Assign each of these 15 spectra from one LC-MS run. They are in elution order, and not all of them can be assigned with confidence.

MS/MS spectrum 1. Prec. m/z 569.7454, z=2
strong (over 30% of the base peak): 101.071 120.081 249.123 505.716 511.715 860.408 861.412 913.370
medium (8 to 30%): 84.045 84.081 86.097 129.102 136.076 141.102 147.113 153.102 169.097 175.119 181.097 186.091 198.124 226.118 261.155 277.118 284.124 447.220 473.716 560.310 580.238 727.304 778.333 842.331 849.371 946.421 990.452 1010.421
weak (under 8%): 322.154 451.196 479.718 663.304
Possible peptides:
* [Carbamidomethyl]-APADFEEM[Oxidation]R	0.80
Fragment matches:
mz,ion
84.045,immonium E-H2O
101.071,a1
120.081,immonium F
141.102,int(PA-CO)
169.097,int(PA)
175.119,y1
198.124,a2
226.118,b2
249.123,int(FE-CO)
277.118,int(FE)
284.124,int(PAD)
322.154,y2
451.196,y3
473.716,y8-CH4SO^2
505.716,y8^2
580.238,y4
663.304,y5-CH4SO
727.304,y5
778.333,y6-CH4SO
842.331,y6
849.371,y7-CH4SO
913.370,y7
946.421,y8-CH4SO
1010.421,y8

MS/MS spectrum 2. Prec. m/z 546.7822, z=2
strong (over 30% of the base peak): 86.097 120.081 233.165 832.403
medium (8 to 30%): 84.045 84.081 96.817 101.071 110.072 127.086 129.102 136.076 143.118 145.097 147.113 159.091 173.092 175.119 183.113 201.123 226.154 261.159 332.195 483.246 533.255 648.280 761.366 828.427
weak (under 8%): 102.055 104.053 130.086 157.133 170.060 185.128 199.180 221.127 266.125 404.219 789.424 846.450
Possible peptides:
* FIALDEQQ[Deamidated]K	0.65
* FIALDEQ[Deamidated]QK	0.35
Positional isomers that this scan does not fully resolve.
Fragment matches under the best match:
mz,ion
84.045,immonium E-H2O
84.081,immonium K-NH3
86.097,immonium L/I
101.071,immonium Q
102.055,immonium E
120.081,immonium F
129.102,y1-H2O
130.086,y1-NH3
147.113,y1
157.133,int(IA-CO)
185.128,int(IA)
233.165,a2
261.159,b2
332.195,b3
533.255,y4
648.280,y5
761.366,y6
832.403,y7

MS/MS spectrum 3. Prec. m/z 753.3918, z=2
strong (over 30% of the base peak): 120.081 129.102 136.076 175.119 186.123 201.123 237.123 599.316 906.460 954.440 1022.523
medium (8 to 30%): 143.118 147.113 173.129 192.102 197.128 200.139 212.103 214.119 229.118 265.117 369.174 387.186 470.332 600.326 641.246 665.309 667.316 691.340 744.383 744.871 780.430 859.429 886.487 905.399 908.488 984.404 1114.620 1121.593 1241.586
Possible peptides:
* LRDVDGEEGVFLR picked at isotope +1	0.30
Fragment matches:
mz,ion
120.081,immonium F
175.119,y1
599.316,b5
744.383,prec-NH3^2
906.460,y8

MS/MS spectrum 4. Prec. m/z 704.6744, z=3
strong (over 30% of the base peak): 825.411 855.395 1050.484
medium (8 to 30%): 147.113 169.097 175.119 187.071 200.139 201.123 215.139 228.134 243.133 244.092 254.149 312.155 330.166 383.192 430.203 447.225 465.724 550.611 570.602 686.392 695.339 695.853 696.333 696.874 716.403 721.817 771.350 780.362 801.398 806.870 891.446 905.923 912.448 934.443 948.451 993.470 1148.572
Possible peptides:
* LESMPC[Carbamidomethyl]GGGSPLAHGLTQAAR picked at isotope +2	0.85
Fragment matches:
mz,ion
175.119,y1
215.139,a2
243.133,b2
312.155,b3-H2O
330.166,b3
696.874,y15^2
716.403,y7
825.411,y17^2
934.443,y19^2

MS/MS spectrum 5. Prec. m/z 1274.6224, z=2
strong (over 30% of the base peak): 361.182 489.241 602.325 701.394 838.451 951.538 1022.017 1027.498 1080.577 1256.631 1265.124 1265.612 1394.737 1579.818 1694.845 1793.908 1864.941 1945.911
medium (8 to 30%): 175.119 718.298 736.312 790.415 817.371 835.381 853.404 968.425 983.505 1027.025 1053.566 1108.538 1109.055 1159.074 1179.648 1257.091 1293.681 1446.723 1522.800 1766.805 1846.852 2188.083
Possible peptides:
* TETYSTAVDGQTNVEIHVLQGER picked at isotope +1	0.99
Fragment matches:
mz,ion
175.119,y1
361.182,y3
489.241,y4
602.325,y5
701.394,y6
736.312,b7-H2O
790.415,y14^2
835.381,b8-H2O
838.451,y7
951.538,y8
968.425,b9
983.505,y18^2
1027.025,y19^2
1080.577,y9
1108.538,y20^2
1159.074,y21^2
1179.648,y10
1265.124,prec-H2O^2
1265.612,prec-NH3^2
1293.681,y11
1394.737,y12
1522.800,y13
1579.818,y14
1694.845,y15
1793.908,y16
1846.852,b17
1864.941,y17
1945.911,b18

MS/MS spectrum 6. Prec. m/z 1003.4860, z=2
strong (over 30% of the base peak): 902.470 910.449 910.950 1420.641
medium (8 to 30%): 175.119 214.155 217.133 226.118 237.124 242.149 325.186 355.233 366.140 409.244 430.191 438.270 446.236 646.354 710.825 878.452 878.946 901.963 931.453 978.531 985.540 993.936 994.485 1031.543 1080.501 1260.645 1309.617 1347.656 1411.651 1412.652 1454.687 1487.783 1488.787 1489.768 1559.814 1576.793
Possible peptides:
* [Carbamidomethyl]-APVLNLQTSGSHWQPADAG	0.35
Fragment matches:
mz,ion
226.118,b2
325.186,b3
430.191,y5
438.270,b4
994.485,prec-H2O^2
1576.793,b14

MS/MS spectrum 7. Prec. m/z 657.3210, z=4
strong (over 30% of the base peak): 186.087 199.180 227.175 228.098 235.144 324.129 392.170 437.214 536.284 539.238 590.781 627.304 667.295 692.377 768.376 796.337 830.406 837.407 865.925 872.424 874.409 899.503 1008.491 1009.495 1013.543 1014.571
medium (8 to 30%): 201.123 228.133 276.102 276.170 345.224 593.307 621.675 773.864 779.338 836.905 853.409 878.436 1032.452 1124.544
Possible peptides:
* DAHLVGVADPDGDRGALAVEQFGC[Carbamidomethyl]R picked at isotope +1	0.99
Fragment matches:
mz,ion
228.133,int(GVA)
324.129,b3
392.170,y3
437.214,b4
536.284,b5
539.238,y4
593.307,b6
667.295,y5
692.377,b7
768.376,y14^2
773.864,b16^2
796.337,y6
830.406,b17^2
837.407,y24^3
865.925,b18^2
874.409,y16^2
878.436,b9

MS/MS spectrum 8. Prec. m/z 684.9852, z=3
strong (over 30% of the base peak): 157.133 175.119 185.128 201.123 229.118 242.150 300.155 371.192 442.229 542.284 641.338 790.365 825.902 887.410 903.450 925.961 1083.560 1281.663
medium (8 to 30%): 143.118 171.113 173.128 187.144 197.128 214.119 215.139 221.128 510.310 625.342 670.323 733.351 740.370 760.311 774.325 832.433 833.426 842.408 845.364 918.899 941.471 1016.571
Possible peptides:
* ITFGLTTDWGEAHM[Oxidation]DQGR picked at isotope +2	0.55
Fragment matches:
mz,ion
175.119,y1
187.144,a2
197.128,b2-H2O
215.139,b2
760.311,y13^2
845.364,y15^2
918.899,y16^2

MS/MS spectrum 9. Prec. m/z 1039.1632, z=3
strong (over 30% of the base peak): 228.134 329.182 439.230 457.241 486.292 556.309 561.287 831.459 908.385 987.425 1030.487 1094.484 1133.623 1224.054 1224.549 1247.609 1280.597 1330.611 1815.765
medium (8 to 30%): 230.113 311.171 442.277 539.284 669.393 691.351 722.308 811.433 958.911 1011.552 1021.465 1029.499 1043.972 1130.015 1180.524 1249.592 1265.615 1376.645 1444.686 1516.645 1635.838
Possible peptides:
* [Carbamidomethyl]-GLTQVLSTATLGTPSDAQEM[Oxidation]DDLHPSTEK	0.65
Fragment matches:
mz,ion
228.134,b2
230.113,int(TQ)
311.171,b3-H2O
329.182,b3
439.230,b4-H2O
457.241,b4
539.284,b5-NH3
556.309,b5
561.287,y5
669.393,b6
811.433,y7
908.385,y16^2
958.911,y17^2
987.425,y18^2
1011.552,b10-H2O
1043.972,y19^2
1094.484,y20^2
1130.015,y21^2
1180.524,y22^2
1224.054,y23^2
1224.549,y23^2 isotope
1280.597,y24^2
1444.686,y27^2
1516.645,y13
1815.765,y16

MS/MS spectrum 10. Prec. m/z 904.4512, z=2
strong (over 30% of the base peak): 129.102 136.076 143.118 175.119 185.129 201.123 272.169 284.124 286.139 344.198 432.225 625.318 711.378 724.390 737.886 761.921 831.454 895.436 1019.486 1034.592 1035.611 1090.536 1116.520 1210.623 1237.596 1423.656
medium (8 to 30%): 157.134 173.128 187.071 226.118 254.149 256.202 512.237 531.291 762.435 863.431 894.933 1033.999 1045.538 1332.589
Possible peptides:
* LTFLDTPGHEAFTAMR picked at isotope +1	0.70
Fragment matches:
mz,ion
175.119,y1
344.198,b3-H2O
625.318,y5
894.933,prec-H2O^2
895.436,prec-NH3^2
1019.486,y9
1116.520,y10
1332.589,y12

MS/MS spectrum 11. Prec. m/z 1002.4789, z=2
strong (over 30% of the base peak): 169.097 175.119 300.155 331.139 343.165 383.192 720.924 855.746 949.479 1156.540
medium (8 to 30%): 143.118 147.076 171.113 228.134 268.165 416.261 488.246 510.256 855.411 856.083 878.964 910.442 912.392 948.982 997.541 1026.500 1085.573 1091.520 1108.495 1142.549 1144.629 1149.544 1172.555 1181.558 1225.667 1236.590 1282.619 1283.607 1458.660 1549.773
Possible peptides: no confident match

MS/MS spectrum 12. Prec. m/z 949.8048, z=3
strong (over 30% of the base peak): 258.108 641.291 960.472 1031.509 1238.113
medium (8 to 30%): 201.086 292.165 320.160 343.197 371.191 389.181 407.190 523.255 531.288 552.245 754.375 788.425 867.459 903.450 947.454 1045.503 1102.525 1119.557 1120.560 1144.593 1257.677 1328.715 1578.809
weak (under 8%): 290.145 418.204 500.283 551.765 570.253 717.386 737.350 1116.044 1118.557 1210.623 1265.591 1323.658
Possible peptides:
* AEGIPFTSFRPTYIYGPGNYNPVER picked at isotope +2	0.90
Fragment matches:
mz,ion
201.086,b2
258.108,b3
343.197,a4
371.191,b4
500.283,y4
523.255,y9^2
551.765,y10^2
1045.503,y9
1102.525,y10
1116.044,y19^2
1238.113,y21^2
1265.591,y11

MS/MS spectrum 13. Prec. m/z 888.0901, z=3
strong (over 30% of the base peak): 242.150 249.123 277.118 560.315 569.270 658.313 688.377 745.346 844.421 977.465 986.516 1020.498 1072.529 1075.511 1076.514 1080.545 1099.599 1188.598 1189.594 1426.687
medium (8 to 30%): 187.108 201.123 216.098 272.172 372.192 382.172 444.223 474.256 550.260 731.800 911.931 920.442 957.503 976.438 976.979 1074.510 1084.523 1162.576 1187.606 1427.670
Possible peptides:
* EFLQSIQD[Carbamidomethyl]GLGMDVDLVSGPEEAR	0.25
* EFLQSIQDGLGMD[Carbamidomethyl]VDLVSGPEEAR	0.05
* EFLQSIQDGLGM[Carbamidomethyl]DVDLVSGPEEAR	0.05
Positional isomers that this scan does not fully resolve.
Fragment matches under the best match:
mz,ion
249.123,a2
277.118,b2
372.192,b3-H2O
658.313,y6
745.346,y7
844.421,y8
957.503,y9
1020.498,y19-H2O^2
1072.529,y10
1075.511,b9
1076.514,b9 isotope
1188.598,b10
1189.594,b10 isotope

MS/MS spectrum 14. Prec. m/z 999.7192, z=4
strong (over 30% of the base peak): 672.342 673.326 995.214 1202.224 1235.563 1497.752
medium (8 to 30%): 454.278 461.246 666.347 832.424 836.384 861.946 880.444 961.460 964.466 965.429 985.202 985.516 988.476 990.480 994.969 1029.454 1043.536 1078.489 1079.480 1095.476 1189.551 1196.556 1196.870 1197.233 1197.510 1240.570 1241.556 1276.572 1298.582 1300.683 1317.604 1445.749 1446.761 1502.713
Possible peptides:
* FNKPGATLVDHYTYVVMGDGCNQEGIASEACSLAGHLK	0.35
Fragment matches:
mz,ion
454.278,y4
672.342,b12^2
988.476,b18-H2O^2
995.214,prec-H2O^4
1043.536,b10
1276.572,y25^2

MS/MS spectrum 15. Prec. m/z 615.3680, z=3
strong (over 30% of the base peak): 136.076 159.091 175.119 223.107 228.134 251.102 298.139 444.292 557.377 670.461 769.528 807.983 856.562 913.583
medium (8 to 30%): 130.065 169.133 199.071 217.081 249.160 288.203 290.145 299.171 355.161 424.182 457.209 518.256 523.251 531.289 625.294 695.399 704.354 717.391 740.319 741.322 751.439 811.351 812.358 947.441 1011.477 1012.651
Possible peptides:
* VQLLSGHLLEHLLLEK picked at isotope +2	0.25
Fragment matches:
mz,ion
228.134,b2
717.391,b7-H2O
751.439,y13^2
807.983,y14^2

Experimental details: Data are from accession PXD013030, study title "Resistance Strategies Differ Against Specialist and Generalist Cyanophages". Experimental condition: organism: Synechococcus; treatment: cyanophage infection. The enzyme used for digestion was trypsin. Fragment spectra were generated by HCD and measured on Q Exactive.